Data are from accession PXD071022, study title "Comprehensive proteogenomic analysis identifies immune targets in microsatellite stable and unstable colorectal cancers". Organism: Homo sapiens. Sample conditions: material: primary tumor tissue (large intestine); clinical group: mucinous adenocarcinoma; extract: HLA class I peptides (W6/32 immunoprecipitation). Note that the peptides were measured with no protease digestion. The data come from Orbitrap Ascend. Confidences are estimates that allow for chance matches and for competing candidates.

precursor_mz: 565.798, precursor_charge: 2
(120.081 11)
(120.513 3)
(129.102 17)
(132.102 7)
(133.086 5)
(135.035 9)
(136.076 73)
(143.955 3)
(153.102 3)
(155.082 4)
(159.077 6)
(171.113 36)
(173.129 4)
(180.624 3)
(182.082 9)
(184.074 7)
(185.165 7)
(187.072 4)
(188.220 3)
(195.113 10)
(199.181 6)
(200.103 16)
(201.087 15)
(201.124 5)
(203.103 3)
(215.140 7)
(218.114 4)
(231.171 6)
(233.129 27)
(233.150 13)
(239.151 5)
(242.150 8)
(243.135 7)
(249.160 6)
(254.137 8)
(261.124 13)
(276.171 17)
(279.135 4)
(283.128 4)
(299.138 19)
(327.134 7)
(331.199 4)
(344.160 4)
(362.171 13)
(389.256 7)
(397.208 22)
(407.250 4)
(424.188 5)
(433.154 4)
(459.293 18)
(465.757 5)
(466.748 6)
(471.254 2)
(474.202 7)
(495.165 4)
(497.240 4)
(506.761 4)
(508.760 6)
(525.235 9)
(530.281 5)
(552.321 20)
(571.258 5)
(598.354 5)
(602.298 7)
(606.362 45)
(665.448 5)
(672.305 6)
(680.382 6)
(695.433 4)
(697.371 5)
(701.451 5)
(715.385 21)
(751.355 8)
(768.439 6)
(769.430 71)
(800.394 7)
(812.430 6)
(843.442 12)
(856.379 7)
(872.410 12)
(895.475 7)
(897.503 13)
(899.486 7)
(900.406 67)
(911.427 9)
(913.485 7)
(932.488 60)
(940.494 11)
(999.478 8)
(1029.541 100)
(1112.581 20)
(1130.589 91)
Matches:
* TPYYFKIQA	very high
Mods: none
Elemental formula: C56H79N11O14
Calculated mass: 1129.5808 Da
Intensity explained: 62%
Cleavages seen: 7 of 8
Protein: Neogenin (NEO1, Q92859)
Organism: Homo sapiens
Neutral mass: 1129.581 Da
Order not fixed by the main ion series: Q8-A9
Peak annotations: 218.114 (y2 +QA) | 331.199 (y3 +I) | 459.293 (y4 +K) | 606.362 (y5 +F) | 769.430 (y6 +Y) | 932.488 (y7 +Y) | 466.748 (y7²⁺) | 1029.541 (y8 +P) | 362.171 (b3 +TPY) | 525.235 (b4 +Y) | 672.305 (b5 +F) | 800.394 (b6 +K) | 913.485 (b7 +I) | 200.103 (y2-H2O) | 201.087 (y2-NH3) | 506.761 (y8-NH3²⁺) | 344.160 (b3-H2O) | 895.475 (b7-H2O) | 171.113 (a2) | 497.240 (a4) | 1130.589 (parent) | 233.129 (int(PY-CO)) | 242.150 (int(IQ)) | 261.124 (int(PY)) | 276.171 (int(FK)) | 299.138 (int(YY-CO)) | 327.134 (int(YY)) | 389.256 (int(FKI)) | 424.188 (int(PYY)) | 474.202 (int(YYF)) | 552.321 (int(YFKI)) | 571.258 (int(PYYF)) | 602.298 (int(YYFK)) | 812.430 (int(PYYFKI)) | 120.081 (imm F) | 136.076 (imm Y)